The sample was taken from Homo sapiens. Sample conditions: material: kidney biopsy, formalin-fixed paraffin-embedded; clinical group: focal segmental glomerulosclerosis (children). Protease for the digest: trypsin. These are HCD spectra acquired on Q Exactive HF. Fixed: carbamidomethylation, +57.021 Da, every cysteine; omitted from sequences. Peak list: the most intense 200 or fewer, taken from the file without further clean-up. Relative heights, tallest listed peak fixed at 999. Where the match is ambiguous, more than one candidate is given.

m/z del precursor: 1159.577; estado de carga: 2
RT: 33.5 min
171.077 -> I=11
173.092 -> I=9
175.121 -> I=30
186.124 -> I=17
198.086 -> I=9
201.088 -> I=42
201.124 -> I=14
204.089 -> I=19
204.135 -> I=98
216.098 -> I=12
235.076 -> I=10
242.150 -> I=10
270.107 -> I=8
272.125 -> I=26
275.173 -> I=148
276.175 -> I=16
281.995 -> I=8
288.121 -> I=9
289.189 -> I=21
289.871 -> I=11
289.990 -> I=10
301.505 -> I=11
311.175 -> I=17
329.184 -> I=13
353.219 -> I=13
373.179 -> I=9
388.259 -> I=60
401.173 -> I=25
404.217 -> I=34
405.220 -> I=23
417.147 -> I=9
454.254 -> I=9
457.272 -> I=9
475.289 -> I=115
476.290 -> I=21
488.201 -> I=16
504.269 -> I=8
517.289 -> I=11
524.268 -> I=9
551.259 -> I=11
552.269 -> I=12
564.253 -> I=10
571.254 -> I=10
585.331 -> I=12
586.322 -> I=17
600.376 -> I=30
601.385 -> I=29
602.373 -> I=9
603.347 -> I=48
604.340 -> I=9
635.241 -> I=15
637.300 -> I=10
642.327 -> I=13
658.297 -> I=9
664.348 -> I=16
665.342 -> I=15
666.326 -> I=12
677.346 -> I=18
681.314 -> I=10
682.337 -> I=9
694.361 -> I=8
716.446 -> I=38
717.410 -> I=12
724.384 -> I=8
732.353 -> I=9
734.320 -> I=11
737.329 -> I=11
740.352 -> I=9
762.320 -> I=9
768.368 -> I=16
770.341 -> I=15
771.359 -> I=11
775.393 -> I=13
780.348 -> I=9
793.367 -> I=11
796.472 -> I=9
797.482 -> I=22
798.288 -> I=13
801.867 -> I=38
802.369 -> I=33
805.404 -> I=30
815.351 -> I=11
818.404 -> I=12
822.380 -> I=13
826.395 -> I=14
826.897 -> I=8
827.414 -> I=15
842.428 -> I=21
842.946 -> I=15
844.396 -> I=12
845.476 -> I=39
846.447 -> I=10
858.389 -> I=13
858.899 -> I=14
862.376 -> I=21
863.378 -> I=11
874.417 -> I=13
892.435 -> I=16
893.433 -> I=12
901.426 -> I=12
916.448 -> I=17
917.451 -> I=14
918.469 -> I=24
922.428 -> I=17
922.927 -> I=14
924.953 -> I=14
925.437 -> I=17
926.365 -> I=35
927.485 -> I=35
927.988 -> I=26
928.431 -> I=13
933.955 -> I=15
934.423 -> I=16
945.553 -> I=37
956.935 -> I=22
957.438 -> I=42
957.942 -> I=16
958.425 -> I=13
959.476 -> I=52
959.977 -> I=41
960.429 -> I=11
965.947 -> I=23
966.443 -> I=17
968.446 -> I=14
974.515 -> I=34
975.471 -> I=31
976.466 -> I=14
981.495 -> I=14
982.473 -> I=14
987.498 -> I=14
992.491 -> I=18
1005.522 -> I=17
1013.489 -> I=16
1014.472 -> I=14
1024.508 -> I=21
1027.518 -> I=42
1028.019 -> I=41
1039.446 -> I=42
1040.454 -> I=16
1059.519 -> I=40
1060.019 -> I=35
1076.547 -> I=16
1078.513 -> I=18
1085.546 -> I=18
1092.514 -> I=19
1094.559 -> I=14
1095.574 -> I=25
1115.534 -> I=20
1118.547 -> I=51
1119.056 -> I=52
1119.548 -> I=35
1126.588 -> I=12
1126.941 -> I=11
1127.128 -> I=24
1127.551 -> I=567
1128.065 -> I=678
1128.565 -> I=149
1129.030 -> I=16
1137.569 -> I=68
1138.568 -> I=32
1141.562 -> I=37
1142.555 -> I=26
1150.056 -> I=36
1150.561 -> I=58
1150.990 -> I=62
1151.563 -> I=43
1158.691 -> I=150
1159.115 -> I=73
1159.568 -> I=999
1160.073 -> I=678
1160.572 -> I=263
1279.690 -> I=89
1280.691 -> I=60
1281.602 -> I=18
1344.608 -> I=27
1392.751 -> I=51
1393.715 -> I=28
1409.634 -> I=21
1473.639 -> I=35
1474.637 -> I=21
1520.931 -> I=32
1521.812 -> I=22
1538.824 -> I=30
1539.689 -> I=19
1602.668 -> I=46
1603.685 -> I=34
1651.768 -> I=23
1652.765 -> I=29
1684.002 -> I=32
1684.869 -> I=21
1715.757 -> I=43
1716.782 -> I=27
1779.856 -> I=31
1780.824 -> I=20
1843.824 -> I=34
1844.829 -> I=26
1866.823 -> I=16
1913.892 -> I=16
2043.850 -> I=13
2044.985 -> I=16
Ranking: {"AEAESM(+15.99)YQIK(+14.02)YEELQSLAGK": 0.90}
Elemental formula: C101H160N24O36S
Explained intensity: 52%
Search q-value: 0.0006
Residues whose order the peaks leave open: A1-E2, G19-K20
Matched peaks: 1159.568 precursor^2, 1160.073 precursor^2 M+1, 1160.572 precursor^2 M+2, 275.173 y3, 475.289 y5, 204.135 y2, 1279.690 y11, 1137.569 y10, 1280.691 y11 M+1, 388.259 y4, 1150.561 precursor-H2O^2, 959.476 y16^2, 1392.751 y12, 603.347 y6, 1602.668 b13, 1715.757 b14, 1039.446 b9, 957.438 b16-NH3^2, 201.088 b2, 959.977 y16^2 M+1, 1059.519 y18^2, 845.476 y8, 716.446 y7, 801.867 b13^2, 927.485 y16-CH4SO^2, 926.365 b8, 1060.019 y18^2 M+1, 1473.639 b12, 1843.824 b15, 974.515 y9, 1603.685 b13 M+1, 802.369 b13^2 M+1, 1138.568 y10 M+1, 1779.856 b15-CH4SO, 1344.608 b11, 1844.829 b15 M+1, 927.988 y16-CH4SO^2 M+1, 272.125 b3, 401.173 b4, 965.947 b16^2, 956.935 b16-H2O^2, 476.290 y5 M+1, 1474.637 b12 M+1, 1115.534 y19-NH3^2, 311.175 int(LQS-H2O), 966.443 b16^2 M+1, 922.428 b15^2, 586.322 y6-NH3, 186.124 y2-H2O, 957.942 b16-NH3^2 M+1, 1040.454 b9 M+1, 488.201 b5, 276.175 y3 M+1, 1013.489 b17-H2O^2, 635.241 b6, 922.927 b15^2 M+1, 201.124 int(SL), 858.389 b14^2, 329.184 int(LQS), 798.288 b7, 585.331 y6-H2O, 216.098 int(QS), 737.329 b12^2, 242.150 int(QI), 235.076 int(SM(+15.99)), 288.121 int(AES), 173.092 a2, 457.272 y5-H2O, 198.086 int(QS-H2O), 270.107 int(AES-H2O)